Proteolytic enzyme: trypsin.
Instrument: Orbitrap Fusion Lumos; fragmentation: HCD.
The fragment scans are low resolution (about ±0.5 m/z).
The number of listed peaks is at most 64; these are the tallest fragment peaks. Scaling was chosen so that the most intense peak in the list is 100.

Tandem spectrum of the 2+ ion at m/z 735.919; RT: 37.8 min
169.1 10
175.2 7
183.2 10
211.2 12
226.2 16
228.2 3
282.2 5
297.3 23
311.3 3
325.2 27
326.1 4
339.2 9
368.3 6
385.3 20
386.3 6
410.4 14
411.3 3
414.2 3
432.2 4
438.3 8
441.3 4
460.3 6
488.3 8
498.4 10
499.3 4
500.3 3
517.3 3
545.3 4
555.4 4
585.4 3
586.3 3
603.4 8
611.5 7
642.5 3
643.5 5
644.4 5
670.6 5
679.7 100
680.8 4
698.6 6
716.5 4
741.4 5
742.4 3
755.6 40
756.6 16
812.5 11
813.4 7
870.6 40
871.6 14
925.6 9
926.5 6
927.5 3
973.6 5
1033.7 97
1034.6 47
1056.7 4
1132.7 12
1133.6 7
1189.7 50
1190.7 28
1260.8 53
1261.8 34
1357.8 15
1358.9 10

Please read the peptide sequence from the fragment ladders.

Precursor neutral mass is 1469.823 Da (m/z 735.919, charge state 2+).

Starting from water plus a proton (19.018), the y series reads from the C-terminus:
y1 175.2: +156.2 = R
y3 385.3: +210.1 = a gap, perhaps L/I + P
y4 498.4: +113.1 = L/I
y5 611.5: +113.1 = L/I
y6 698.6: +87.1 = S
y7 755.6: +57.0 = G
y8 870.6: +115.0 = D
y9 1033.7: +163.1 = Y
y10 1132.7: +99.0 = V
y11 1189.7: +57.0 = G
y12 1260.8: +71.1 = A
y13 1357.8: +97.0 = P
Step from the last y ion to MH+: 113.0 = L/I

b-ion series, N-terminus onward, starting at 1.007 (a proton):
b2 211.2: +210.2 = a gap, perhaps L/I + P
b3 282.2: +71.0 = A
b4 339.2: +57.0 = G
b5 438.3: +99.1 = V
b7 716.5: +278.2 = a gap, perhaps D + Y, or F + M, or M + M(+15.99)
b 973.6: +257.1 = a gap, perhaps A + W, or E + K/Q, or R + T

Combined: LPAGVYDGSLL[gap 210.1]R. These steps give only the mass of each gap. L = Leu or Ile.

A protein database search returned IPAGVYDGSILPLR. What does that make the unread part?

Gap 210.1 -> PL (210.137)
Whole peptide: calculated 1469.824 Da, measured 1469.823.

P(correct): 99%
Peaks accounted for: y1 175.2, y3 385.3, y4 498.4, y5 611.5, y6 698.6, y7 755.6, y8 870.6, y9 1033.7, y9(2+) 517.3, y10 1132.7, y11 1189.7, y12 1260.8, y13 1357.8, y13(2+) 679.7, b2 211.2, b3 282.2, b4 339.2, b5 438.3, b7 716.5, b10 973.6, y3-NH3 368.3, a2 183.2, a4 311.3, a5 410.4, y3 iso1 386.3, y4 iso1 499.3, y7 iso1 756.6, y8 iso1 871.6, y9 iso1 1034.6, y10 iso1 1133.6, y11 iso1 1190.7, y12 iso1 1261.8, y13 iso1 1358.9